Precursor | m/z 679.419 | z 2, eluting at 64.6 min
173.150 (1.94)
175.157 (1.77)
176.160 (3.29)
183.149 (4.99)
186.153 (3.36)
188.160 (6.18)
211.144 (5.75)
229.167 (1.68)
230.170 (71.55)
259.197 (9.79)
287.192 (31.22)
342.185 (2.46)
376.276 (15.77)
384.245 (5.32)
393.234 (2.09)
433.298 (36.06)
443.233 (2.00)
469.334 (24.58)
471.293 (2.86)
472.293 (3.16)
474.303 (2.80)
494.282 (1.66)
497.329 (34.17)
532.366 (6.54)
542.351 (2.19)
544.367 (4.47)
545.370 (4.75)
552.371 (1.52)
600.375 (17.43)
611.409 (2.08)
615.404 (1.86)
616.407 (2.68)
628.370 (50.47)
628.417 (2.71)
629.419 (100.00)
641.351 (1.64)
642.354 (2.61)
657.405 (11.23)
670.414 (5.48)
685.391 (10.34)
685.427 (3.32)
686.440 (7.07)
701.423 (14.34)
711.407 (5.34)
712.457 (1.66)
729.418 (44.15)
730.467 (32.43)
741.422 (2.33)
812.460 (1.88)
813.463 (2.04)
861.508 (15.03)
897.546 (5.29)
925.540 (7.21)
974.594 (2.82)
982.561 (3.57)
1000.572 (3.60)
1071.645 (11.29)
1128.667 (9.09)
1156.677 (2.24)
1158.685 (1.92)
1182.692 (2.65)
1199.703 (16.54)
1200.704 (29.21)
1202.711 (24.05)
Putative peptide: (+229.16)-GPLMTPVGK(+229.16) - 0.99
Mods: a TMT 6/10/11-plex tag on the N-terminus and a TMT 6/10/11-plex tag on K9
Molecular formula: C56[13C]8H110N12[15N]2O15S
Calculated monoisotopic mass: 1356.8205 Da
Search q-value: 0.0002
Taxon: Drosophila melanogaster
Order not fixed by the main ion series: none
Explained peaks:
173.150 (1.94) = none
175.157 (1.77) = none
176.160 (3.29) = none
183.149 (4.99) = int PL-CO
186.153 (3.36) = none
188.160 (6.18) = none
211.144 (5.75) = int PL
229.167 (1.68) = none
230.170 (71.55) = cleaved tag
259.197 (9.79) = a1
287.192 (31.22) = b1
342.185 (2.46) = int PLM
376.276 (15.77) = y1
384.245 (5.32) = b2
393.234 (2.09) = none
433.298 (36.06) = y2
443.233 (2.00) = int PLMT
469.334 (24.58) = a3
471.293 (2.86) = none
472.293 (3.16) = none
474.303 (2.80) = none
494.282 (1.66) = none
497.329 (34.17) = b3
532.366 (6.54) = y3
542.351 (2.19) = none
544.367 (4.47) = none
545.370 (4.75) = none
552.371 (1.52) = none
600.375 (17.43) = a4
611.409 (2.08) = y4-H2O
615.404 (1.86) = none
616.407 (2.68) = none
628.370 (50.47) = b4
628.417 (2.71) = none
629.419 (100.00) = y4
641.351 (1.64) = none
642.354 (2.61) = none
657.405 (11.23) = none
670.414 (5.48) = parent-H2O 2+
685.391 (10.34) = none
685.427 (3.32) = none
686.440 (7.07) = none
701.423 (14.34) = a5
711.407 (5.34) = b5-H2O
712.457 (1.66) = y5-H2O
729.418 (44.15) = b5
730.467 (32.43) = y5
741.422 (2.33) = none
812.460 (1.88) = none
813.463 (2.04) = none
861.508 (15.03) = y6
897.546 (5.29) = a7
925.540 (7.21) = b7
974.594 (2.82) = y7
982.561 (3.57) = b8
1000.572 (3.60) = none
1071.645 (11.29) = y8
1128.667 (9.09) = none
1156.677 (2.24) = none
1158.685 (1.92) = none
1182.692 (2.65) = none
1199.703 (16.54) = none
1200.704 (29.21) = none
1202.711 (24.05) = none

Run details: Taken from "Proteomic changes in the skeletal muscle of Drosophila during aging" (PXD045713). The sample was taken from Drosophila melanogaster. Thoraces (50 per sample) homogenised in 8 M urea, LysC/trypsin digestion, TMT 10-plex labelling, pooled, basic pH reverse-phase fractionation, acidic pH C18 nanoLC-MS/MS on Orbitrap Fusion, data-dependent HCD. Sample conditions: run type: fraction series; strain: w1118; material: thorax (skeletal muscle), male; mixed conditions: age 1 week and 8 weeks; fraction: 9. Enzyme: trypsin. Precursors were fragmented using HCD; instrument: Orbitrap Fusion.